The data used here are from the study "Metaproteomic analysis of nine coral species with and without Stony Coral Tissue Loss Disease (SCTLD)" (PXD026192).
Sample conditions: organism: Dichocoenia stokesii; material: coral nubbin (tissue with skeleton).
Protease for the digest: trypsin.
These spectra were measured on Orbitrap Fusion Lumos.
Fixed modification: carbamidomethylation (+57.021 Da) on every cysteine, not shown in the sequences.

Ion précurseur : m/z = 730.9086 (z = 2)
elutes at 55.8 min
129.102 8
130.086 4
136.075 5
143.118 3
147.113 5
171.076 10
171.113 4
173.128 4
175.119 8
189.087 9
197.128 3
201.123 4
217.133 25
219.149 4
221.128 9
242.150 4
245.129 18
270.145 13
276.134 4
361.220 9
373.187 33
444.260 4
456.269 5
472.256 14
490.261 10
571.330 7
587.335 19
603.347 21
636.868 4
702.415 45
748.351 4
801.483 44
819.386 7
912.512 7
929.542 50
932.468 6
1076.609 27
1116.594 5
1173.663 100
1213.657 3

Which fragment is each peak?
175.119 y1 +R, 361.220 y3 +SV, 490.261 y4 +E, 603.347 y5 +I, 702.415 y6 +V, 801.483 y7 +V, 929.542 y8 +Q, 1076.609 y9 +F, 1173.663 y10 +P, 587.335 y10 2+, 636.868 y11 2+ +V, 189.087 b2 +ST, 472.256 y4-H2O, 912.512 y8-NH3, 456.269 y8-H2O 2+, 171.076 b2-H2O, 270.145 b3-H2O, 173.128 int TV-CO, 197.128 int VP, 201.123 int TV, 217.133 int PF-CO, 245.129 int PF, 276.134 int FQ, 373.187 int PFQ

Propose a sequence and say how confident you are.
STVPFQVVIESVR
Certainty: confident
Also possible: none

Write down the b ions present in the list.
b2.